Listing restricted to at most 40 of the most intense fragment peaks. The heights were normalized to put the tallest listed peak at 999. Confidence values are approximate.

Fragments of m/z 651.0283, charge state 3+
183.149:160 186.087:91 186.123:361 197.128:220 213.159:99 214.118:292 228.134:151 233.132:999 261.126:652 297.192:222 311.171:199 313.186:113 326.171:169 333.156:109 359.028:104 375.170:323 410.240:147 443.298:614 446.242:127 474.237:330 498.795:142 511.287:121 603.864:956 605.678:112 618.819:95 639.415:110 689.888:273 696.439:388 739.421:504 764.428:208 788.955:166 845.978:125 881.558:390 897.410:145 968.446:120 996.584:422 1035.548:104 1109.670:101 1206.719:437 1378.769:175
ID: M[+15.9949]LNVVGDPIDGKGPVPAKK - 99%
Modified residues: oxidation on M1; Elemental formula: C86H147N23O26S; Error: +1.1 ppm; Share of listed intensity explained: 87%; Cleavages seen: 11 of 18; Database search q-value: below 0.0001; Organism: Chlorobaculum tepidum; Order not fixed by the main ion series: M1-L2, G6-D7, G11-K12, P14-V15, P16-K19
Interpreted peaks: 186.123 internal GK, 197.128 b2-CH4SO, 214.118 internal NV, 228.134 internal LN, 233.132 a2, 261.126 b2, 297.192 internal PAK, 311.171 b3-CH4SO, 313.186 internal NVV, 326.171 internal DPI, 375.170 b3, 410.240 b4-CH4SO, 443.298 y4, 446.242 a4, 474.237 b4, 498.795 y10^2, 511.287 internal PIDGK, 603.864 y12^2, 639.415 y6, 689.888 y14^2, 696.439 y7, 739.421 y15^2, 788.955 y16^2, 845.978 y17^2, 881.558 y9, 996.584 y10, 1109.670 y11, 1206.719 y12, 1378.769 y14

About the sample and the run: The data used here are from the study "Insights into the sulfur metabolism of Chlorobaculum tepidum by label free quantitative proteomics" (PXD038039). Sample species: Chlorobaculum tepidum TLS. Experimental condition: material: whole cell lysate; time: 20 hours post incubation. The peptides come from proteins digested with trypsin. Fragmentation type: HCD.